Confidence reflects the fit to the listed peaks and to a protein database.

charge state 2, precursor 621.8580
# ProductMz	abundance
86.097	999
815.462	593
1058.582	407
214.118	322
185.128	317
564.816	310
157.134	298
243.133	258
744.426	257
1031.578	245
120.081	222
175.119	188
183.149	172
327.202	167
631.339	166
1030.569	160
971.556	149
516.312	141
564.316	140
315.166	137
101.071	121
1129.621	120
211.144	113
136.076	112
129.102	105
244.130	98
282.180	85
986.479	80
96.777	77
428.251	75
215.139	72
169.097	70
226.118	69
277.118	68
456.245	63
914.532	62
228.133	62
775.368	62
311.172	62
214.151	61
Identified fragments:
86.097,immonium L/I
157.134,a2
175.119,y1
185.128,b2
226.118,internal-SGV-H2O
228.133,internal-GVA
244.130,internal-SGV
311.172,b4-H2O
315.166,internal-ASGV
428.251,b5
516.312,y4
631.339,y5
744.426,y6
815.462,y7
914.532,y8
971.556,y9
1058.582,y10
1129.621,y11
Possible sequences:
* IASGVALDLVER | 99%
Modified residues: none
Calculated mass: 1241.6980 Da
Matched intensity: 58%
Bond coverage: 9 of 11
Observed mass: 1241.701 Da
Order taken from the database: L9-E11

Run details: Protein digestion was performed with trypsin. MS2 spectra: HCD, acquired on Q Exactive.